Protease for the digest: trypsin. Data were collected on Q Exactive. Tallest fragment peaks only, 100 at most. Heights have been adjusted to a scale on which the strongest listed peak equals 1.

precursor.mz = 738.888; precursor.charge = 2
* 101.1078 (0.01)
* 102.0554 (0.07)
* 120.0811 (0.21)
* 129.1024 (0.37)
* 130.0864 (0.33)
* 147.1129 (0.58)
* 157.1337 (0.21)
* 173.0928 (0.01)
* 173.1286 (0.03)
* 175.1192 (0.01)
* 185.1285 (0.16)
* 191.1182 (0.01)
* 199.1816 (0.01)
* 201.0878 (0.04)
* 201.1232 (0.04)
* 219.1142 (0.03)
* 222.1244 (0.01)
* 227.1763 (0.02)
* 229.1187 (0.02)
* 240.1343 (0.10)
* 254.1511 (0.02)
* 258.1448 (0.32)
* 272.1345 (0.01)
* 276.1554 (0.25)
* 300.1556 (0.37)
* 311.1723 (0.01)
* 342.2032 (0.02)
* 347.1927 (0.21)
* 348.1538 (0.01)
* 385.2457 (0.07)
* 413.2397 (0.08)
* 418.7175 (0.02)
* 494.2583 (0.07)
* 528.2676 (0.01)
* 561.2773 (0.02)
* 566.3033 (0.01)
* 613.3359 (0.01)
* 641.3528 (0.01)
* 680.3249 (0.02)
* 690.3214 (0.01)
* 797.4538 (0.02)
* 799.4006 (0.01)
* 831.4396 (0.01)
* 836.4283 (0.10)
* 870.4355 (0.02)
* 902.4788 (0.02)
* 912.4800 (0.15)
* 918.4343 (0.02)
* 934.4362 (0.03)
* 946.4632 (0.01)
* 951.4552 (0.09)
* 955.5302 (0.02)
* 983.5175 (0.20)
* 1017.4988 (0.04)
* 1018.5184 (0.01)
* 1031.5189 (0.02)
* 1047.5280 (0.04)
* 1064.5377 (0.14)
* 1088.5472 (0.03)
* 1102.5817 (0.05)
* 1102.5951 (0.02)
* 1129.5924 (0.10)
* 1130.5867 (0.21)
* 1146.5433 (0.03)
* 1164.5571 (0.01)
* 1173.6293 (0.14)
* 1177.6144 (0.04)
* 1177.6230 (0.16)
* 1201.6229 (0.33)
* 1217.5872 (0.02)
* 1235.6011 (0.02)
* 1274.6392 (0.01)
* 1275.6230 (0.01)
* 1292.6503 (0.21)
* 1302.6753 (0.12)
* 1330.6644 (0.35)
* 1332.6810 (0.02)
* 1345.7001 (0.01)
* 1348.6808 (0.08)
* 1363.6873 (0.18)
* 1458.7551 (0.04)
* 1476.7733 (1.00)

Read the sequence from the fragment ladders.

Precursor (2+) at m/z 738.888: neutral mass 1475.761 Da.

Series: y; read from: C-terminus; start: water plus a proton (19.018):
y1 147.1129: +128.0951 = K
y2 276.1554: +129.0425 = E
y3 347.1927: +71.0373 = A
y4 494.2583: +147.0656 = F
y(n) 680.3249: +186.0666 = perhaps W, or A + D, or E + G (order unknown)
y(n) 836.4283: +156.1034 = R
y(n) 951.4552: +115.0269 = D
y(n) 1064.5377: +113.0825 = L/I
y(n) 1177.6230: +113.0853 = L/I
y(n) 1292.6503: +115.0273 = D
y(n) 1363.6873: +71.0370 = A
Remainder from the last y ion to MH+: 113.08 = L/I

b series | from N-terminus | start H+ (1.007):
b2 185.1285: +184.1212 = perhaps A + L/I (order unknown)
b3 300.1556: +115.0271 = D
b4 413.2397: +113.0841 = L/I
b6 641.3528: +228.1131 = perhaps D + L/I, or E + V, or M + P (order unknown)
b7 797.4538: +156.1010 = R
b8 912.4800: +115.0262 = D
b9 983.5175: +71.0375 = A
b10 1130.5867: +147.0692 = F
b11 1201.6229: +71.0362 = A
b12 1330.6644: +129.0415 = E
What remains between the final b ion and the whole peptide (MH+, less water)? 128.09 = K

The matching sequence is IADLLDRDAFAEK, which has a calculated mass of 1475.762 Da. The steps do not tell L from I, so the letters chosen there are not shown by the ladders.

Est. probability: 99%
Explained peaks: imm. K (101.1078) | imm. E (102.0554) | imm. F (120.0811) | y1-H2O (129.1024) | y1-NH3 (130.0864) | y1 (147.1129) | a2 (157.1337) | int. AE-CO (173.0928) | b2 (185.1285) | int. AF-CO (191.1182) | int. LL-CO (199.1816) | int. AE (201.0878) | int. DL-CO (201.1232) | int. AF (219.1142) | int. LL (227.1763) | int. DL (229.1187) | y2-H2O (258.1448) | int. DR (272.1345) | y2 (276.1554) | b3 (300.1556) | int. DLL (342.2032) | y3 (347.1927) | int. FAE (348.1538) | a4 (385.2457) | b4 (413.2397) | y7 2+ (418.7175) | y4 (494.2583) | b6 (641.3528) | y6 (680.3249) | b7 (797.4538) | y7 (836.4283) | b8 (912.4800) | y8-NH3 (934.4362) | y8 (951.4552) | b9 (983.5175) | y9 (1064.5377) | a10 (1102.5951) | b10 (1130.5867) | a11 (1173.6293) | y10 (1177.6230) | b11 (1201.6229) | y11-H2O (1274.6392) | y11-NH3 (1275.6230) | y11 (1292.6503) | a12 (1302.6753) | b12 (1330.6644) | y12 (1363.6873) | parent (1476.7733)